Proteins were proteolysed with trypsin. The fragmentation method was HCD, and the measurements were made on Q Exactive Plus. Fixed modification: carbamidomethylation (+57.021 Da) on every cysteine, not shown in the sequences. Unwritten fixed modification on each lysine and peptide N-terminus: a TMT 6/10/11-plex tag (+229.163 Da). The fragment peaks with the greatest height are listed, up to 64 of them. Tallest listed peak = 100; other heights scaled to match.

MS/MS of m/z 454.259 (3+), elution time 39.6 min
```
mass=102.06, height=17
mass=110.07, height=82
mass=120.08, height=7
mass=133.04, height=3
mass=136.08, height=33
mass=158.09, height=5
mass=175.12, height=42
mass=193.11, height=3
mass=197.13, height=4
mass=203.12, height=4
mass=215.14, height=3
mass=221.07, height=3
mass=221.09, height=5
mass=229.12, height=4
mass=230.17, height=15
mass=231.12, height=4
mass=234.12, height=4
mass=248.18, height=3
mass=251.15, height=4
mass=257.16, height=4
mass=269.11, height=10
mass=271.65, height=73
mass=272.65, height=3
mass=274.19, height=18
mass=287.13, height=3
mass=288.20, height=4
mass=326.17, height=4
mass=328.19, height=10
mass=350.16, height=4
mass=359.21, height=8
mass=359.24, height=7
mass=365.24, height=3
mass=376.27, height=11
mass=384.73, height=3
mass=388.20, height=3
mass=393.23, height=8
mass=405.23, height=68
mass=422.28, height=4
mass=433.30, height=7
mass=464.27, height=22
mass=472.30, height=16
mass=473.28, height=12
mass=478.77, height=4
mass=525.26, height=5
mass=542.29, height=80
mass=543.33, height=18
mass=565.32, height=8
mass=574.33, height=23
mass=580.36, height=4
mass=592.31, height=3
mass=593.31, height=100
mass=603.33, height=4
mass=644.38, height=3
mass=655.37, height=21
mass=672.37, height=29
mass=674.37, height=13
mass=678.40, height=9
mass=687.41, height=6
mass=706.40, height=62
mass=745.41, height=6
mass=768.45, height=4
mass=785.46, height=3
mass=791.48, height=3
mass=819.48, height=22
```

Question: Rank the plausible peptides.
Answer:
- YAELLHMVR | secure, 99%

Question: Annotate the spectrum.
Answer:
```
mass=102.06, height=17 Imm-E
mass=110.07, height=82 Imm-H
mass=120.08, height=7 ?
mass=133.04, height=3 ?
mass=136.08, height=33 Imm-Y
mass=158.09, height=5 y1-NH3
mass=175.12, height=42 y1
mass=193.11, height=3 ?
mass=197.13, height=4 ?
mass=203.12, height=4 internal MV-CO
mass=215.14, height=3 ?
mass=221.07, height=3 ?
mass=221.09, height=5 ?
mass=229.12, height=4 ?
mass=230.17, height=15 tag ion
mass=231.12, height=4 internal MV
mass=234.12, height=4 ?
mass=248.18, height=3 ?
mass=251.15, height=4 internal LH
mass=257.16, height=4 y2-NH3
mass=269.11, height=10 internal HM
mass=271.65, height=73 y4^2
mass=272.65, height=3 ?
mass=274.19, height=18 y2
mass=287.13, height=3 ?
mass=288.20, height=4 ?
mass=326.17, height=4 ?
mass=328.19, height=10 y5^2
mass=350.16, height=4 ?
mass=359.21, height=8 ?
mass=359.24, height=7 ?
mass=365.24, height=3 a1
mass=376.27, height=11 ?
mass=384.73, height=3 y6^2
mass=388.20, height=3 y3-NH3
mass=393.23, height=8 b1
mass=405.23, height=68 y3
mass=422.28, height=4 ?
mass=433.30, height=7 ?
mass=464.27, height=22 b2
mass=472.30, height=16 ?
mass=473.28, height=12 ?
mass=478.77, height=4 b6^2
mass=525.26, height=5 y4-NH3
mass=542.29, height=80 y4
mass=543.33, height=18 ?
mass=565.32, height=8 a3
mass=574.33, height=23 ?
mass=580.36, height=4 ?
mass=592.31, height=3 ?
mass=593.31, height=100 b3
mass=603.33, height=4 ?
mass=644.38, height=3 ?
mass=655.37, height=21 y5
mass=672.37, height=29 ?
mass=674.37, height=13 ?
mass=678.40, height=9 a4
mass=687.41, height=6 ?
mass=706.40, height=62 b4
mass=745.41, height=6 ?
mass=768.45, height=4 y6
mass=785.46, height=3 ?
mass=791.48, height=3 a5
mass=819.48, height=22 b5
```
Likely also present: ELAEITNAIR (3+, m/z 453.60): y2 288.20; y3 359.24; b2 472.30; y4 473.28; b3 543.33; y5 574.33; b4 672.37; y6 687.41; b5 785.46